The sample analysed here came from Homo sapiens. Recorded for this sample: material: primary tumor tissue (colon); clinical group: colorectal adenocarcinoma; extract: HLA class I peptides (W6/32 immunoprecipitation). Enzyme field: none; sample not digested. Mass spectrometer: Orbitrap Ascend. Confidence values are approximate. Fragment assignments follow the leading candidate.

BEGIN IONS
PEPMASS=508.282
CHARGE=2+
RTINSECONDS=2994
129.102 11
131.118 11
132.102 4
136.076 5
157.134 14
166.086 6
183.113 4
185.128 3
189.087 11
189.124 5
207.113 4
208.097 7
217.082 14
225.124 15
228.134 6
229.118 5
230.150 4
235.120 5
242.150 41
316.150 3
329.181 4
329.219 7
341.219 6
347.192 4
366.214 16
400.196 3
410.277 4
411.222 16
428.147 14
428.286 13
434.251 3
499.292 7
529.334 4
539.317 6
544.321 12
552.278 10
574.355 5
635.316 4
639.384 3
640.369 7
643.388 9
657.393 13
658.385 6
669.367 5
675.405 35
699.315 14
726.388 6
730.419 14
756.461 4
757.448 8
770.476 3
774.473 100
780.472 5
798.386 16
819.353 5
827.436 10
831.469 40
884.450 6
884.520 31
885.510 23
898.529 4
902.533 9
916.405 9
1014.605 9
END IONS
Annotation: y1 +L (132.102), y2 +G (189.124), y4 +GT (347.192), b6 (669.367), b7 +G (726.388), b8 +T (827.436), b9 +G (884.450), y4-H2O (329.181)
Peptide candidates:
  GEIRNVGTGL (very likely, 90%)
Mods: none
Elemental formula: C42H74N14O15
Theoretical neutral mass: 1014.5458 Da
Matched intensity: 6%
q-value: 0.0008
Protein match: Polypeptide N-acetylgalactosaminyltransferase 10 (GALNT10, Q86SR1)
Taxon: Homo sapiens
Residues whose order the peaks leave open: G1-V6
Likely also present: SEVM[Oxidation]GEPHL, charge 2, m/z 507.73; its peaks: b2 (217.082), b3 (316.150), y3 (366.214), y5 (552.278), y6 (699.315)